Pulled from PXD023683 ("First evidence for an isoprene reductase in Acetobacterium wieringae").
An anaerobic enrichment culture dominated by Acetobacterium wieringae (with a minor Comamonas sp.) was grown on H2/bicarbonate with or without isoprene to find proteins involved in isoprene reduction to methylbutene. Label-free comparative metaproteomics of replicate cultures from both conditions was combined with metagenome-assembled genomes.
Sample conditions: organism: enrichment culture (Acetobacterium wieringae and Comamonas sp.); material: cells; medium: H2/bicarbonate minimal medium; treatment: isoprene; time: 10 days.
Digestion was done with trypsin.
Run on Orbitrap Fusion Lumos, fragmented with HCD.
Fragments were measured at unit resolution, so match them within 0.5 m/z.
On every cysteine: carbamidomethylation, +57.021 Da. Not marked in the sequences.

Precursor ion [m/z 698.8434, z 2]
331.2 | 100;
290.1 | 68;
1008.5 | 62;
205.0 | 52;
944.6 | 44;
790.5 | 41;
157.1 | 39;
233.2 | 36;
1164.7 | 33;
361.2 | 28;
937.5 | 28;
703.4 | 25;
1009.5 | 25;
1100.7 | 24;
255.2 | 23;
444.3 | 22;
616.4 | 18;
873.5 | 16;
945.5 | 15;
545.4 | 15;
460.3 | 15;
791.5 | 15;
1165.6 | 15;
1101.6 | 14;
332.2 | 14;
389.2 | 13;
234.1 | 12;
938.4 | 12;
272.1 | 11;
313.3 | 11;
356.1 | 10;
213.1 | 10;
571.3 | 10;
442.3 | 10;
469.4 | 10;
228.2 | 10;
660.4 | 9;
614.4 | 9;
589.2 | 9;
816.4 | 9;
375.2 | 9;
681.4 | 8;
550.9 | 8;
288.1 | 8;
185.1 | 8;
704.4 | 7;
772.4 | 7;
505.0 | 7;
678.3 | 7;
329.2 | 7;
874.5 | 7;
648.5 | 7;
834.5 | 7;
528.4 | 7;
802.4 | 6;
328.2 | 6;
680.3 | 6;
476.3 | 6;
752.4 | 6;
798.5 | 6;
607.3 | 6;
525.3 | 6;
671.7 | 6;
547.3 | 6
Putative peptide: TMGVAM(ox)SSATLPSK, probability 99%
Chemical formula: C57H101N15O21S2
Precursor mass error: -1.1 ppm
Matched intensity: 65%
Bond coverage: 11 of 13
Observed mass: 1395.672 Da
Order not shown by the fragments: P12-K14
Labelled peaks:
331.2 | 100 [y3];
290.1 | 68 [b3];
1008.5 | 62 [y10];
205.0 | 52 [a2];
944.6 | 44 [n/a];
790.5 | 41 [y8];
157.1 | 39 [n/a];
233.2 | 36 [b2];
1164.7 | 33 [y12];
361.2 | 28 [a4];
937.5 | 28 [y9];
703.4 | 25 [y7];
1009.5 | 25 [y10 M+1];
1100.7 | 24 [n/a];
255.2 | 23 [n/a];
444.3 | 22 [y4];
616.4 | 18 [y6];
873.5 | 16 [n/a];
945.5 | 15 [n/a];
545.4 | 15 [y5];
460.3 | 15 [b5];
791.5 | 15 [y8 M+1];
1165.6 | 15 [y12 M+1];
1101.6 | 14 [n/a];
332.2 | 14 [n/a];
389.2 | 13 [b4];
234.1 | 12 [n/a];
938.4 | 12 [y9 M+1];
272.1 | 11 [b3-H2O];
313.3 | 11 [y3-H2O];
356.1 | 10 [n/a];
213.1 | 10 [n/a];
571.3 | 10 [n/a];
442.3 | 10 [b5-H2O];
469.4 | 10 [y9 2+];
228.2 | 10 [n/a];
660.4 | 9 [n/a];
614.4 | 9 [n/a];
589.2 | 9 [b6-H2O];
816.4 | 9 [n/a];
375.2 | 9 [n/a];
681.4 | 8 [n/a];
550.9 | 8 [n/a];
288.1 | 8 [n/a];
185.1 | 8 [n/a];
704.4 | 7 [y7 M+1];
772.4 | 7 [y8-H2O];
505.0 | 7 [y10 2+];
678.3 | 7 [n/a];
329.2 | 7 [n/a];
874.5 | 7 [n/a];
648.5 | 7 [y13 2+];
834.5 | 7 [b9-H2O];
528.4 | 7 [y5-NH3];
802.4 | 6 [n/a];
328.2 | 6 [n/a];
680.3 | 6 [n/a];
476.3 | 6 [n/a];
752.4 | 6 [n/a];
798.5 | 6 [n/a];
607.3 | 6 [b6];
525.3 | 6 [n/a];
671.7 | 6 [n/a];
547.3 | 6 [n/a]